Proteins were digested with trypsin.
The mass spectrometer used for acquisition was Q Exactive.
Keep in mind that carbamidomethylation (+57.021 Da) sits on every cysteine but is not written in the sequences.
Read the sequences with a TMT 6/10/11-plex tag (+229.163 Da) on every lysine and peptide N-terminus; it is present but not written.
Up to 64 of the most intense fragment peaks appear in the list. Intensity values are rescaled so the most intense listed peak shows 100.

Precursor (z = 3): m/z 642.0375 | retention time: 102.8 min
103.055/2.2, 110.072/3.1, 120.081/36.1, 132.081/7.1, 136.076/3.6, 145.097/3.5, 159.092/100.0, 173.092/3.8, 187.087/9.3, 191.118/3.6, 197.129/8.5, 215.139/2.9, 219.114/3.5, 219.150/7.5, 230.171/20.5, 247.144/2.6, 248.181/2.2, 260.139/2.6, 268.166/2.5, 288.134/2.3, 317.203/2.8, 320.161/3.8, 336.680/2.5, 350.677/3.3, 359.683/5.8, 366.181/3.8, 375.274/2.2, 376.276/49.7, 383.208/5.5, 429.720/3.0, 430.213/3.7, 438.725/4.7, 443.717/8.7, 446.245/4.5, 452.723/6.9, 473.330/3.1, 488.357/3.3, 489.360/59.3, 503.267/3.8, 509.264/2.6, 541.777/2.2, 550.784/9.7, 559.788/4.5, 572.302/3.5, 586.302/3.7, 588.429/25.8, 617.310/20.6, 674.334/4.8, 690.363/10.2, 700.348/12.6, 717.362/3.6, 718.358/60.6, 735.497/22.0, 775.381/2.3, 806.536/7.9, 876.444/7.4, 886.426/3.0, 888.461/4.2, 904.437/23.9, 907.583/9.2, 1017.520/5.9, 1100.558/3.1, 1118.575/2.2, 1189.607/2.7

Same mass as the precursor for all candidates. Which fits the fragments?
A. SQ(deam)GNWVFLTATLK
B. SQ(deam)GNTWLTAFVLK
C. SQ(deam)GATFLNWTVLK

The peptide is SQ(deam)GNTWLTAFVLK (B). Matched fragment ions of the b and y series: 6 for A, 15 for B and 6 for C.

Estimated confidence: very high
Peak annotations:
120.081	F immonium
145.097	internal TA-CO
159.092	W immonium
173.092	internal TA
191.118	internal AF-CO
197.129	internal LT-H2O
215.139	internal LT
219.114	internal AF
219.150	internal FV-CO
230.171	whole tag
247.144	internal FV
260.139	internal TW-CO
288.134	internal TW
317.203	b1
320.161	internal TAF
376.276	y1
446.245	b2
489.360	y2
503.267	b3
588.429	y3
617.310	b4
690.363	a5
700.348	b5-H2O
718.358	b5
735.497	y4
806.536	y5
876.444	a6
886.426	b6-H2O
904.437	b6
907.583	y6
1017.520	b7
1100.558	b8-H2O
1118.575	b8
1189.607	b9